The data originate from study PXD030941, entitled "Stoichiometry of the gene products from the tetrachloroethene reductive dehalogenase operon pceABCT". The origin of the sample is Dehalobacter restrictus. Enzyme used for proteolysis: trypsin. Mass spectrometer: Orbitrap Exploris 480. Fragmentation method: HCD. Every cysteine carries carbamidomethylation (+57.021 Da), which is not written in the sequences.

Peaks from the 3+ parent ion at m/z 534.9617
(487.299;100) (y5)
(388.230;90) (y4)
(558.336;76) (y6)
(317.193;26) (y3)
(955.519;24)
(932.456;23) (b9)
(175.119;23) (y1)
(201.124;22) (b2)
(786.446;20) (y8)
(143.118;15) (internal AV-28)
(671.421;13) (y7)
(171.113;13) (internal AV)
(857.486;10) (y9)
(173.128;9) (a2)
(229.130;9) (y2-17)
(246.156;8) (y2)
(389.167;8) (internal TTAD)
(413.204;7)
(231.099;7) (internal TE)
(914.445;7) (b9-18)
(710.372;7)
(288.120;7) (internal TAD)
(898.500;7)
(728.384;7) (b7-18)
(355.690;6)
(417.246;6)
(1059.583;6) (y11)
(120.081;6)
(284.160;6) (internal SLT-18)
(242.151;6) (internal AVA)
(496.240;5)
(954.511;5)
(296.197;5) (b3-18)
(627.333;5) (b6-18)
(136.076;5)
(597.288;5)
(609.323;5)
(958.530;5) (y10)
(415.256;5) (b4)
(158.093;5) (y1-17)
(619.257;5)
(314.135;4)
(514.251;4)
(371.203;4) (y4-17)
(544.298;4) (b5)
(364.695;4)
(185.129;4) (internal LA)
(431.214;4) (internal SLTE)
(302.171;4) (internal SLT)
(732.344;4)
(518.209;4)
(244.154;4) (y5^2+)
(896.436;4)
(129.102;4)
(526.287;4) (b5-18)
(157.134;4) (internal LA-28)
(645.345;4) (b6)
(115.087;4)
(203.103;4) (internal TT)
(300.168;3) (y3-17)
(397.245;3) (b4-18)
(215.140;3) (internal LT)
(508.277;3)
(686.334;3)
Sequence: ISLTETTADLAVAAAR
ID confidence: near certain
Modifications: none
Molecular formula: C68H119N19O25
Calculated monoisotopic mass: 1601.8625 Da
Explained intensity: 82%
Bonds covered: 13 of 15
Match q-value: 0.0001
Protein: Beta-ketoacyl-[acyl-carrier-protein] synthase III (fabH, A0A857DMB1)